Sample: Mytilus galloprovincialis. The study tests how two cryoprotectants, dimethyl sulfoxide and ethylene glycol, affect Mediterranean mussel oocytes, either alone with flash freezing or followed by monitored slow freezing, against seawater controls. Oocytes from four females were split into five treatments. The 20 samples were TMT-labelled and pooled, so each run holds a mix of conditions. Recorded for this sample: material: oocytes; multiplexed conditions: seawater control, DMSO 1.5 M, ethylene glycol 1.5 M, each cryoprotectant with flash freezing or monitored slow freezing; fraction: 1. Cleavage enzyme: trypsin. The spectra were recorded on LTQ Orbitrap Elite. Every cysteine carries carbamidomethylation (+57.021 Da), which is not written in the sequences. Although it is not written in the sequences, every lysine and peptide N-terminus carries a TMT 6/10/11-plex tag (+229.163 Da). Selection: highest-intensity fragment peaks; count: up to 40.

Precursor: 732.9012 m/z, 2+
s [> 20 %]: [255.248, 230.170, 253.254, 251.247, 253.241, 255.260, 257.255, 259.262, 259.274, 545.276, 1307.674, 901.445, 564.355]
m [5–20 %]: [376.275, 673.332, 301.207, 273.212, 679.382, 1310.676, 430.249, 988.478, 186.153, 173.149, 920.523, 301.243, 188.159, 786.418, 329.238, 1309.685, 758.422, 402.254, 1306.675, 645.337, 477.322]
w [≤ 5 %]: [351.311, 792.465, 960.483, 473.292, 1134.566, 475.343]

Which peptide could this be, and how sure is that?
AEDQLDSTK, 99%

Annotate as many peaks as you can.
230.170 (whole tag); 273.212 (a1); 301.207 (b1); 376.275 (y1); 402.254 (a2); 430.249 (b2); 477.322 (y2); 545.276 (b3); 564.355 (y3); 645.337 (a4); 673.332 (b4); 679.382 (y4); 758.422 (a5); 786.418 (b5); 792.465 (y5); 901.445 (b6); 920.523 (y6); 960.483 (a7); 988.478 (b7)